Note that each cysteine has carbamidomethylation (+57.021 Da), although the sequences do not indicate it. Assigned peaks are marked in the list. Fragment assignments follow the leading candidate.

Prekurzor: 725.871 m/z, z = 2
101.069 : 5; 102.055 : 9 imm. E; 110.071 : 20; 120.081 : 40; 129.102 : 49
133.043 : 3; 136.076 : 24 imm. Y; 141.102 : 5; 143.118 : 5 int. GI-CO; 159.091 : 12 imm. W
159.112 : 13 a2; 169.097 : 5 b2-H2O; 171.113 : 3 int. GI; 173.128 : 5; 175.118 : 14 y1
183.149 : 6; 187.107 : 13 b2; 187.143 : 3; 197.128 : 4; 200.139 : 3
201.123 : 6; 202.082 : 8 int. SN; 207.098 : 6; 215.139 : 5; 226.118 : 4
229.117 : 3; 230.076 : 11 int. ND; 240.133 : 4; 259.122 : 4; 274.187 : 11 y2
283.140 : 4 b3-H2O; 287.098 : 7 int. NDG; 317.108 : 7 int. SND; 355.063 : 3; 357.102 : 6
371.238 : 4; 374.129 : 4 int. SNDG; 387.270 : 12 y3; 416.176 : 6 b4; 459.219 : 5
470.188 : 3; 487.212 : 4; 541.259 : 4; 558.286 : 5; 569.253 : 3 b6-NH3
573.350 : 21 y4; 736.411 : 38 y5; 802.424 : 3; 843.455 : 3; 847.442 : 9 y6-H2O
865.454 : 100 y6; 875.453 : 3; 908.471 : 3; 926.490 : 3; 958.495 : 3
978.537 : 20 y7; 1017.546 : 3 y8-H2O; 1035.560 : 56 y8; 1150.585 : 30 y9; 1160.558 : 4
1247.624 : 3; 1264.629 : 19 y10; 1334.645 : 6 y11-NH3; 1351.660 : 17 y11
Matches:
* VSNDGIEYWIVR (99%)
PTMs: none
Chemical formula: C66H99N17O20
Monoisotopic mass: 1449.7252 Da
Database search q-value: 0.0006
Organism: Mus musculus
Measured neutral mass: 1449.727 Da
Order not fixed by the main ion series: none

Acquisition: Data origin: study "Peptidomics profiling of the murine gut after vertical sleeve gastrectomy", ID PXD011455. The sample was prepared from Mus musculus. Tissue homogenised in 6M guanidine HCl, proteins precipitated with 80% acetonitrile, HLB micro-elution SPE, reduction and alkylation; nano and normal flow LC-MS/MS on Ultimate 3000 with Q Exactive Plus, data-dependent acquisition, intact peptide search. Experimental condition: extract: 80% acetonitrile supernatant, HLB solid phase extraction, reduced and alkylated peptides. The peptides under study were measured in the absence of a protease digestion step.